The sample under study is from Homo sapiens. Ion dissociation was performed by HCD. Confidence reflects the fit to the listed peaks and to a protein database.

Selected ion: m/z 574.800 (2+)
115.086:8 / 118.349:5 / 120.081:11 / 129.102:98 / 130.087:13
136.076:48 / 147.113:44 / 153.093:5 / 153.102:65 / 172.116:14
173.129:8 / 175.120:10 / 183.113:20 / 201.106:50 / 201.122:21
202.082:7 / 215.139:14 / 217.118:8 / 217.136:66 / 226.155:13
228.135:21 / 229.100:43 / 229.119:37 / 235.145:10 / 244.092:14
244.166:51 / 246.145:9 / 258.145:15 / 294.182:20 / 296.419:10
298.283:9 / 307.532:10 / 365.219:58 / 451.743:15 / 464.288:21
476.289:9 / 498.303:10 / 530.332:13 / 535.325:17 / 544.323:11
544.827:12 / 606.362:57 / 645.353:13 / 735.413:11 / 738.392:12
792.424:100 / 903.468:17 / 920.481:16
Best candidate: LDQGEAAVAFK
How sure: very high
Mods: none
Elemental formula: C51H81N13O17
Monoisotopic mass: 1147.5873 Da
Intensity explained: 48%
Bond coverage: 9 of 10
Protein: Epidermal growth factor receptor kinase substrate 8 (EPS8, Q12929)
Location: 504-514
Neutral mass: 1147.585 Da
Stretches of unproven order: L1-D2
Ion assignments: y8 792.424 | y1-H2O 129.102 | y3 365.219 | y6 606.362 | y1 147.113 | b2 229.119 | a2 201.122 | y4 464.288 | y2 294.182 | y5 535.325 | y9-NH3 903.468 | y9 920.481 | y9-H2O++ 451.743 | y1-NH3 130.087 | y7 735.413 | F immonium 120.081